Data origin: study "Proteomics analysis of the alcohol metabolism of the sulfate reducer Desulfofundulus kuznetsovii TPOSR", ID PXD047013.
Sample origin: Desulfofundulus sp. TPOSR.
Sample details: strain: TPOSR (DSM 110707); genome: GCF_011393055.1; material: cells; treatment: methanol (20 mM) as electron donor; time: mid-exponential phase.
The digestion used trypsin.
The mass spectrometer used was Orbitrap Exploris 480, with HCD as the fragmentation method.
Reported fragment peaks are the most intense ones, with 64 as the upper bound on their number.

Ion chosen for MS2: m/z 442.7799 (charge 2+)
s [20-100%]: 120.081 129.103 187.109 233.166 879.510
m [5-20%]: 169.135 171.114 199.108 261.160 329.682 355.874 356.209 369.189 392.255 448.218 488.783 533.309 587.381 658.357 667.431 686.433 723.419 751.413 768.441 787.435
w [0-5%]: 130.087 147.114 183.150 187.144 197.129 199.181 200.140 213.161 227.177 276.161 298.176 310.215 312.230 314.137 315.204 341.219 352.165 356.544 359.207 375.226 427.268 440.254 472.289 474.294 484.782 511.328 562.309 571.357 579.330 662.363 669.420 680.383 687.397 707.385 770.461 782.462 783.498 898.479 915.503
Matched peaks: 147.114 -> y1 +K | 276.161 -> y2 +E | 375.226 -> y3 +V | 474.294 -> y4 +V | 587.381 -> y5 +L | 783.498 -> y7 +PV | 392.255 -> y7(2+) | 199.108 -> b2 +TP | 298.176 -> b3 +V | 129.103 -> y1-H2O | 130.087 -> y1-NH3 | 669.420 -> y6-NH3 | 171.114 -> a2
Top hit: TPVLVVEK 0.90
Theoretical neutral mass: 883.5379 Da
Precursor mass error: +8.3 ppm
Cleavages seen: 7 of 7
Peptide ends: one end was not made by the enzyme